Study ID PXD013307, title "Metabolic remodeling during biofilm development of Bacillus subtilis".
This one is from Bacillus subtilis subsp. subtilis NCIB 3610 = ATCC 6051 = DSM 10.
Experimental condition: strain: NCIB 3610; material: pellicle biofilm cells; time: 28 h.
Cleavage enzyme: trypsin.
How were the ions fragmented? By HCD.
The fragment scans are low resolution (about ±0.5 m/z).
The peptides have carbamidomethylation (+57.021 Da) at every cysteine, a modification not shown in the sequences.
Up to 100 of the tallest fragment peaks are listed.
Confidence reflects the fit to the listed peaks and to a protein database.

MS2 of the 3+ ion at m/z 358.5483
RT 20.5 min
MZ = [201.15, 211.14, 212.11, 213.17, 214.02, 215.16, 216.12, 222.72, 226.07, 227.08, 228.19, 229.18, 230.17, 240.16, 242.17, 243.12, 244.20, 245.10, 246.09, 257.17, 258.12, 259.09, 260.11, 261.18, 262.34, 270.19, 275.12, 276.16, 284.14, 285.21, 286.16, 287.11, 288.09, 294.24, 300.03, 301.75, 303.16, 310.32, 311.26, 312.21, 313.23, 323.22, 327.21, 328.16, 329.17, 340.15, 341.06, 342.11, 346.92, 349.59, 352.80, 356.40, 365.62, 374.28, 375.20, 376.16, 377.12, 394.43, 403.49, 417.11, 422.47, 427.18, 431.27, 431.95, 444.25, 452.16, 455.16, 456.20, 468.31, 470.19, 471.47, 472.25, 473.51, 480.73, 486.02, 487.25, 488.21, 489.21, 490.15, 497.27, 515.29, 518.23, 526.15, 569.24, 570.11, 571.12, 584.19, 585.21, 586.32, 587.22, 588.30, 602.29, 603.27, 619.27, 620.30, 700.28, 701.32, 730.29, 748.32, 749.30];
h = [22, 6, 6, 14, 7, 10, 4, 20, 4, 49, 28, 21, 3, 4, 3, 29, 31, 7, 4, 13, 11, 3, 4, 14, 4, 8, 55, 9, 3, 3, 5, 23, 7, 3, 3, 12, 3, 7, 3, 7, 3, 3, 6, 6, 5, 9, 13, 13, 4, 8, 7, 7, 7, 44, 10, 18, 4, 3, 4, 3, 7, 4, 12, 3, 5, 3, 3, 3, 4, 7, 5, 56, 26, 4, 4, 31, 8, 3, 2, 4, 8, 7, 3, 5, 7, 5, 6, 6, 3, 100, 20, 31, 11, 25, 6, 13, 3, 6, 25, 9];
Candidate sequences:
#1 RSDIDLVKK (95%)
Theoretical neutral mass: 1072.6241 Da | Cleavages seen: 4 of 8 | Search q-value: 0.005 | Source protein: ATP-dependent protease PrkA (prkA, P39134) | Location: 369-377 | Observed mass: 1072.623 Da | Order not fixed by the main ion series: R1-I4
Fragment assignments:
- 587.22: b5
- 472.25: b4
- 275.12: y2
- 227.08: b2-NH3
- 374.28: y3
- 602.29: y5
- 244.20: y4++
- 487.25: y4
- 588.30: b5 iso1
- 257.17: y2-H2O
- 700.28: b6
- 341.06: b3-H2O
- 301.75: y5++
- 603.27: y5 iso1
- 375.20: y3 iso1
- 488.21: y4 iso1
- 701.32: b6 iso1